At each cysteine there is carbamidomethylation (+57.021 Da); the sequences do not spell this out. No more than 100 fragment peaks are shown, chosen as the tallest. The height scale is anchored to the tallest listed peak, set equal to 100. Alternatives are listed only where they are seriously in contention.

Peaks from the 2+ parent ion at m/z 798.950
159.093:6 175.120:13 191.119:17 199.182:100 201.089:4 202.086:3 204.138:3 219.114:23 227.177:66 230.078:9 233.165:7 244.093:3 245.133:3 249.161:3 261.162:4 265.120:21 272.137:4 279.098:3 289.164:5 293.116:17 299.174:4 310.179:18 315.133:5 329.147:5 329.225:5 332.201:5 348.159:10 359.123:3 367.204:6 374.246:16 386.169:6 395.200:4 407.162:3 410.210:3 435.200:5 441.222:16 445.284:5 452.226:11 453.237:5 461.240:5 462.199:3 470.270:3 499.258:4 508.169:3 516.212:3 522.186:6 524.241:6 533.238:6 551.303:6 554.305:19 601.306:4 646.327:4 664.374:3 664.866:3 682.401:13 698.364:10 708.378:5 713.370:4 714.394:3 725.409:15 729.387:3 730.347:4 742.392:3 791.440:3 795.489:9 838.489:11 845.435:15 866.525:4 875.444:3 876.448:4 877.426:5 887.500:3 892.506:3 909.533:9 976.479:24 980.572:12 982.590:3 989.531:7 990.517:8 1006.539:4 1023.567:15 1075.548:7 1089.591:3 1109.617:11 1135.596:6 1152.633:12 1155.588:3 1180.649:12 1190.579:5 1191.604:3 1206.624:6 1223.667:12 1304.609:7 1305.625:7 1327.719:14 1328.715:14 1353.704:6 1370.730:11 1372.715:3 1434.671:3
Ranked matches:
1) LIFAENNIKLMYK	0.99
Modified residues: none
Formula: C75H121N17O19S
Calculated mass: 1595.8745 Da
Intensity explained: 43%
Observed mass: 1595.885 Da
Order not shown by the fragments: Y12-K13
What each peak is: 199.182: a2 | 227.177: b2 | 554.305: y4 | 310.179: y2 | 374.246: b3 | 441.222: y3 | 1023.567: y8 | 682.401: y5 | 1223.667: y10 | 1152.633: y9 | 1370.730: y11 | 348.159: internal FAE | 909.533: y7 | 795.489: y6 | 1353.704: y11-NH3 | 1206.624: y10-NH3 | 1135.596: y9-NH3 | 315.133: internal AEN | 445.284: b4 | 461.240: internal IFAE | 332.201: internal IFA | 1006.539: y8-NH3 | 462.199: internal FAEN | 892.506: y7-NH3

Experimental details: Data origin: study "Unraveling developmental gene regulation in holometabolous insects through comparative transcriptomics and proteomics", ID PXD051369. Organism(s): Bombyx mori. Experimental condition: material: whole animal; time: egg, freshly laid (white); stage: egg. For digestion, trypsin was used. The measurements used Orbitrap Exploris 480 as the mass spectrometer and HCD for fragmentation.